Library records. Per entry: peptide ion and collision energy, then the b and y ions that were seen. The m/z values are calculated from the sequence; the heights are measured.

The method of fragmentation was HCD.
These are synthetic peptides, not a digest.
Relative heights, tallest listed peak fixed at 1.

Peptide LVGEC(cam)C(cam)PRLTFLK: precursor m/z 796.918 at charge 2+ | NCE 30
147.113 [0.340](y(1)+)  213.160 [0.310](b(2)+)
260.197 [0.210](y(2)+)  270.181 [0.120](b(3)+)
399.224 [0.070](b(4)+)  407.265 [0.110](y(3)+)
508.313 [0.050](y(4)+)  559.254 [0.030](b(5)+)
593.789 [0.070](b(10)++)  597.810 [0.150](y(9)++)
662.331 [0.110](y(10)++)  667.323 [0.100](b(11)++)
690.842 [1.000](y(11)++)  723.865 [0.030](b(12)++)
740.376 [0.450](y(12)++)  777.498 [0.030](y(6)+)
874.551 [0.250](y(7)+)  1034.582 [0.170](y(8)+)
1085.523 [0.020](b(9)+)  1186.571 [0.090](b(10)+)
1194.612 [0.280](y(9)+)  1323.655 [0.050](y(10)+)
1333.639 [0.230](b(11)+)  1380.676 [0.740](y(11)+)
1446.723 [0.210](b(12)+)

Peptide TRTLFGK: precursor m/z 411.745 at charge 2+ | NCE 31
147.113 [0.675](y(1)+)  204.134 [1.000](y(2)+)
258.156 [0.156](b(2)+)  351.203 [0.325](y(3)+)
359.204 [0.221](b(3)+)  361.221 [0.039](y(6)++)
464.287 [0.039](y(4)+)  472.288 [0.831](b(4)+)
565.334 [0.117](y(5)+)  619.356 [0.792](b(5)+)
676.378 [0.792](b(6)+)  721.436 [0.013](y(6)+)

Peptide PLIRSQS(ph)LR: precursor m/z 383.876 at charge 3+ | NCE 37
175.119 [1.000](y(1)+)  211.144 [0.170](b(2)+)
240.668 [0.030](b(4)++)  288.203 [0.360](y(2)+)

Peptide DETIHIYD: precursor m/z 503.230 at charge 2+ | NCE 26
134.045 [0.358](y(1)+)  245.077 [0.746](b(2)+)
297.108 [0.269](y(2)+)  346.124 [0.104](b(3)+)
410.192 [0.060](y(3)+)  547.251 [0.239](y(4)+)
596.267 [0.194](b(5)+)  660.335 [0.179](y(5)+)
709.352 [0.492](b(6)+)  761.383 [1.000](y(6)+)
872.415 [0.209](b(7)+)  890.425 [0.045](y(7)+)

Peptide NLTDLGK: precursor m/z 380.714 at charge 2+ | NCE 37
147.113 [0.290](y(1)+)  204.134 [1.000](y(2)+)
228.134 [0.040](b(2)+)  317.218 [0.540](y(3)+)
432.245 [0.220](y(4)+)  533.293 [0.230](y(5)+)
646.377 [0.020](y(6)+)

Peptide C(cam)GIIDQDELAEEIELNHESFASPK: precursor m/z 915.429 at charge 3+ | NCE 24
147.113 [0.024](y(1)+)  218.059 [0.293](b(2)+)
244.166 [0.098](y(2)+)  331.143 [0.976](b(3)+)
331.198 [0.024](y(3)+)  444.228 [0.171](b(4)+)
559.254 [0.073](b(5)+)  636.335 [0.024](y(6)+)
686.349 [0.049](y(12)++)  765.378 [0.024](y(7)+)
815.391 [0.098](y(14)++)  850.910 [0.098](y(15)++)
902.437 [0.049](y(8)+)  907.452 [0.244](y(16)++)
931.383 [0.024](b(8)+)  971.973 [0.073](y(17)++)
1016.480 [0.073](y(9)+)  1029.487 [0.268](y(18)++)
1093.516 [0.244](y(19)++)  1129.564 [0.073](y(10)+)
1151.030 [0.902](y(20)++)  1207.572 [1.000](y(21)++)
1244.546 [0.024](b(11)+)  1258.606 [0.049](y(11)+)
1264.114 [0.049](y(22)++)  1371.690 [0.024](y(12)+)
1700.813 [0.024](y(15)+)

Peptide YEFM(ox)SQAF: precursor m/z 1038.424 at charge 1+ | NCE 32
166.086 [0.090](y(1)+)  237.123 [0.030](y(2)+)
293.113 [1.000](b(2)+)  365.182 [0.030](y(3)+)
440.182 [0.600](b(3)+)  452.214 [0.040](y(4)+)
587.217 [0.180](b(4)+)  599.249 [0.020](y(5)+)
674.249 [0.060](b(5)+)  746.318 [0.020](y(6)+)
802.308 [0.030](b(6)+)  873.345 [0.020](b(7)+)

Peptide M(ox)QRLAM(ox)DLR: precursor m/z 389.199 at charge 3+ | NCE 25
175.119 [0.081](y(1)+)  216.605 [0.070](b(3)++)
273.147 [0.070](b(4)++)  275.636 [0.070](y(4)++)
276.101 [0.023](b(2)+)  288.203 [1.000](y(2)+)
308.665 [0.081](b(5)++)  311.155 [0.035](y(5)++)
367.697 [0.023](y(6)++)  382.183 [0.023](b(6)++)
403.230 [0.407](y(3)+)  432.202 [0.081](b(3)+)
439.697 [0.035](b(7)++)  445.747 [0.302](y(7)++)
509.777 [0.256](y(8)++)  545.286 [0.058](b(4)+)
550.265 [0.267](y(4)+)  616.324 [0.058](b(5)+)
621.302 [0.081](y(5)+)  734.387 [0.023](y(6)+)

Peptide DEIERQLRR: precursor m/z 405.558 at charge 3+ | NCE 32
175.119 [1.000](y(1)+)  222.656 [0.054](y(3)++)
245.077 [0.703](b(2)+)  286.685 [0.216](y(4)++)
358.161 [0.054](b(3)+)  364.736 [0.379](y(5)++)
429.257 [0.379](y(6)++)  485.799 [0.703](y(7)++)
520.778 [0.243](b(8)++)  550.320 [0.135](y(8)++)
572.363 [0.027](y(4)+)

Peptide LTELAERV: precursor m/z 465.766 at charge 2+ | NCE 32
118.086 [0.030](y(1)+)  215.139 [0.240](b(2)+)
237.637 [0.020](y(4)++)  274.187 [0.100](y(2)+)
294.179 [0.010](y(5)++)  344.182 [0.070](b(3)+)
403.230 [0.120](y(3)+)  474.267 [0.520](y(4)+)
587.351 [0.670](y(5)+)  716.394 [1.000](y(6)+)
817.441 [0.560](y(7)+)

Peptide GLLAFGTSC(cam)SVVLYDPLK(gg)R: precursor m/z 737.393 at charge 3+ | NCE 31
171.113 [0.260](b(2)+)  175.119 [0.130](y(1)+)
284.197 [0.630](b(3)+)  314.200 [0.130](y(4)++)
355.234 [0.190](b(4)+)  417.257 [0.040](y(2)+)
453.246 [0.030](y(6)++)  502.302 [0.090](b(5)+)
509.788 [0.040](y(7)++)  530.341 [0.030](y(3)+)
627.394 [1.000](y(4)+)  732.387 [0.040](y(11)++)
742.421 [0.520](y(5)+)  747.404 [0.040](b(8)+)
775.903 [0.030](y(12)++)  826.427 [0.030](y(13)++)
854.938 [0.120](y(14)++)  905.484 [0.780](y(6)+)
928.472 [0.200](y(15)++)  963.991 [0.130](y(16)++)
1018.568 [0.660](y(7)+)  1020.533 [0.100](y(17)++)
1117.636 [0.570](y(8)+)  1216.705 [0.090](y(9)+)
1303.737 [0.090](y(10)+)  1463.767 [0.030](y(11)+)